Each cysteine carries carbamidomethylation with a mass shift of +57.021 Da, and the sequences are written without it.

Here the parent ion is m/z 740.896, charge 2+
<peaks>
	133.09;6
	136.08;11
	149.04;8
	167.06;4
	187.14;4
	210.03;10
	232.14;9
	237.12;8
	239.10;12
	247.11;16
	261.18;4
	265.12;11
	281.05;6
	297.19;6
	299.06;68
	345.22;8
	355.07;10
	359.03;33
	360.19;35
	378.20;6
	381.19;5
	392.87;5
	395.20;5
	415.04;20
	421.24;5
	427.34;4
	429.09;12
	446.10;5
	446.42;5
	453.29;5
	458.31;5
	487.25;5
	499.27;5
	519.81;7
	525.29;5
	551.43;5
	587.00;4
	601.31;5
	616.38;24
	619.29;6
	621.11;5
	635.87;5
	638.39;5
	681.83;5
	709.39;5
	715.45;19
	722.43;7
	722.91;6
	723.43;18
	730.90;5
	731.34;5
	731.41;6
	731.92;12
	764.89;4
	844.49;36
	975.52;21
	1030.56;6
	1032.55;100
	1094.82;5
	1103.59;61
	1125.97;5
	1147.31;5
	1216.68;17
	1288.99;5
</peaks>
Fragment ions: y2 232.14 | y3 345.22 | y4 458.31 | y6 616.38 | y7 715.45 | y8 844.49 | y9 975.52 | y10 1032.55 | y11 1103.59 | y12 1216.68 | b2 265.12 | b3 378.20 | b2-H2O 247.11 | b3-H2O 360.19 | b6-H2O 619.29 | a2 237.12 | imm. Y 136.08
Proposed peptides:
1. YTLAGMEVSALLGR (0.99)
Calculated monoisotopic mass: 1479.7755 Da; Source protein: ATP synthase subunit beta (atpD, Q3ZZT7); Precursor neutral mass: 1479.777 Da

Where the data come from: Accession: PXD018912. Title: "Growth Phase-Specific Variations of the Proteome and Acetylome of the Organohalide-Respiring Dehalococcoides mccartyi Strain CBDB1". The sample was taken from Dehalococcoides mccartyi CBDB1. Experimental condition: strain: CBDB1; material: cells; medium: carbonate-buffered synthetic medium with acetate, hydrogen and 1,2,3-trichlorobenzene. The enzyme used for digestion was trypsin.